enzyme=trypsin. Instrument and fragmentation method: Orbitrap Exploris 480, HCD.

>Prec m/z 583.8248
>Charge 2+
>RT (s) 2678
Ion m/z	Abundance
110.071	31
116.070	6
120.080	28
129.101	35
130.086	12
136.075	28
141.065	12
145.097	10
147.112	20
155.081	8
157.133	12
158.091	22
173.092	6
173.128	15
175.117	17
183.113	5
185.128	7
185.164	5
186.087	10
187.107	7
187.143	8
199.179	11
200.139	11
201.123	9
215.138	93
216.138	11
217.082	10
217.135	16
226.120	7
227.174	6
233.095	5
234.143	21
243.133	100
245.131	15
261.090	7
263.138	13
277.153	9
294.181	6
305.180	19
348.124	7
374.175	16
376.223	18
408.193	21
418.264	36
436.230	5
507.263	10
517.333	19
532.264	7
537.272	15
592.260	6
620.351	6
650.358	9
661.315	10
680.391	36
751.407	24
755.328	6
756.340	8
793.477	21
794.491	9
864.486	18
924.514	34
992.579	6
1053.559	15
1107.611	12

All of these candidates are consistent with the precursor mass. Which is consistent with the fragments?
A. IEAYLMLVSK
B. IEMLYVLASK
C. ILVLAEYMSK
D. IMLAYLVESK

Answer: B

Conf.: high
Annotation:
- 129.101: y1-H2O
- 130.086: y1-NH3
- 136.075: imm. Y
- 147.112: y1
- 157.133: LA-CO internal
- 185.128: LA internal
- 215.138: a2
- 217.135: ML-CO internal
- 233.095: EM-CO internal
- 234.143: y2
- 243.133: b2
- 245.131: ML internal
- 261.090: EM internal
- 263.138: YV internal
- 277.153: LY internal
- 305.180: y3
- 374.175: b3
- 376.223: LYV internal
- 408.193: MLY internal
- 418.264: y4
- 507.263: MLYV internal
- 517.333: y5
- 680.391: y6
- 793.477: y7
- 924.514: y8
- 1053.559: y9